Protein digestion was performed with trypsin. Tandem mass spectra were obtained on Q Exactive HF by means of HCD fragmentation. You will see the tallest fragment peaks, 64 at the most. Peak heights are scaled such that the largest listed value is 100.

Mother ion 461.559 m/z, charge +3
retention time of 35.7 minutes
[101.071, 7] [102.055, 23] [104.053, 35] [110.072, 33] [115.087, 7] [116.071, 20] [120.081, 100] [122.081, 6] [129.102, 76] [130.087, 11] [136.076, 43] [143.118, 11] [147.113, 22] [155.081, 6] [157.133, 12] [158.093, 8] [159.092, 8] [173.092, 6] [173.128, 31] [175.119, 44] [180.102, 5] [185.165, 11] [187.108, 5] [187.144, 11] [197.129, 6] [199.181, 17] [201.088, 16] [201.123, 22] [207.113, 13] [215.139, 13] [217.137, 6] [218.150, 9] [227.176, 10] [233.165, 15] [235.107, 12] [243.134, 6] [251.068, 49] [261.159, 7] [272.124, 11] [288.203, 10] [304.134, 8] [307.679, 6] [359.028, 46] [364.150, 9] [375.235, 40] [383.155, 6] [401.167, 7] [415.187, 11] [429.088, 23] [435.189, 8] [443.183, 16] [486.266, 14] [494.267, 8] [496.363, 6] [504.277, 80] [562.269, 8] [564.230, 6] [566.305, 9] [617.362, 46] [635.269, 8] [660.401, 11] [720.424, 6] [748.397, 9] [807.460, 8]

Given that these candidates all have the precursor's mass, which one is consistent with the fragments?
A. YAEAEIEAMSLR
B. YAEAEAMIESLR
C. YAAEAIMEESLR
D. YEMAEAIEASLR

Answer: B
b and y ions matched to peaks: 7 for A, 11 for B, 6 for C and 3 for D.

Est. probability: 0.99
What each peak is: 175.119 y1, 288.203 y2, 375.235 y3, 504.277 y4, 617.362 y5, 748.397 y6, 235.107 b2, 364.150 b3, 435.189 b4, 564.230 b5, 635.269 b6, 158.093 y1-NH3, 486.266 y4-H2O, 207.113 a2, 272.124 internal-AEA, 401.167 internal-AEAE, 102.055 imm E, 104.053 imm M, 136.076 imm Y